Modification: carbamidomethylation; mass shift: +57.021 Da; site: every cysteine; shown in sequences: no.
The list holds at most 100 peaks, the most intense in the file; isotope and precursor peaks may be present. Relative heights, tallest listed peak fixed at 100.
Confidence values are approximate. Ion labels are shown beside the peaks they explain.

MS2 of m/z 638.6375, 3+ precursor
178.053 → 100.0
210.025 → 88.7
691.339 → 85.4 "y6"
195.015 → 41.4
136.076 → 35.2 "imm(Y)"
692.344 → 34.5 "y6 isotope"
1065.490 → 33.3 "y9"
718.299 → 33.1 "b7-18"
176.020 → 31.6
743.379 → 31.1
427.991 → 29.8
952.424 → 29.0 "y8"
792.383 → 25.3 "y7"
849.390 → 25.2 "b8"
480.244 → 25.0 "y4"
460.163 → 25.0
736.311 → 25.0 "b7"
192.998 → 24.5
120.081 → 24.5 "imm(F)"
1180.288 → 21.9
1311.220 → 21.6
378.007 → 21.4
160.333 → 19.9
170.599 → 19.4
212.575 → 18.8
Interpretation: LTGDGEYILCTPNGEFK [good, 90%]
Modified residues: only the fixed ones
Chemical formula: C84H128N20O29S
Mass error: +1.6 ppm
Matched intensity: 43%
Precursor neutral mass: 1912.891 Da
Stretches of unproven order: L1-Y7, P12-N13, G14-K17

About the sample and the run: Proteins were subjected to digestion with trypsin. Instrument: Q Exactive; fragmentation: HCD.